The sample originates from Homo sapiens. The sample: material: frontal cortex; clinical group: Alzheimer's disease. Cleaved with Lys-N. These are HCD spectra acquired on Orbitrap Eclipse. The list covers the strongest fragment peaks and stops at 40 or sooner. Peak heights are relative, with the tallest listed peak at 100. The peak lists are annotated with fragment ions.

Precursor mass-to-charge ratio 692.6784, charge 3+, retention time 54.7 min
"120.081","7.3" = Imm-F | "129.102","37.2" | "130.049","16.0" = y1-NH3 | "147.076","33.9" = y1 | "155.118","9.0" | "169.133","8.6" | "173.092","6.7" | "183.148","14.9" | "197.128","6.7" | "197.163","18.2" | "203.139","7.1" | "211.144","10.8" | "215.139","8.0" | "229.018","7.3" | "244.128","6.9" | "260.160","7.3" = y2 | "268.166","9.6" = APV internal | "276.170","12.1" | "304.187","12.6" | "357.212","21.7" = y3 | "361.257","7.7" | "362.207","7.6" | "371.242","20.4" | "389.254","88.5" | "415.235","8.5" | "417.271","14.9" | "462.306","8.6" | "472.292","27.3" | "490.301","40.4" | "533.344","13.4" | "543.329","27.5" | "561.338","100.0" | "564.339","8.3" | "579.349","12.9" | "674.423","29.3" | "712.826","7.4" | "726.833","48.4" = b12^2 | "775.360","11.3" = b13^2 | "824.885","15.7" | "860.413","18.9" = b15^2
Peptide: KWQNVHFHC(+57.02)SGAPVAPLQ
Confidence: 90%
Monoisotopic mass: 2075.0159 Da | Error: -1.2 ppm | Cleavages seen: 5 of 17 | Source protein: Calcium/calmodulin-dependent protein kinase type II subunit beta (CAMK2B, Q13554) | Protein positions: 649-666 | Measured neutral mass: 2075.013 Da | Order taken from the database: K1-A12, V14-A15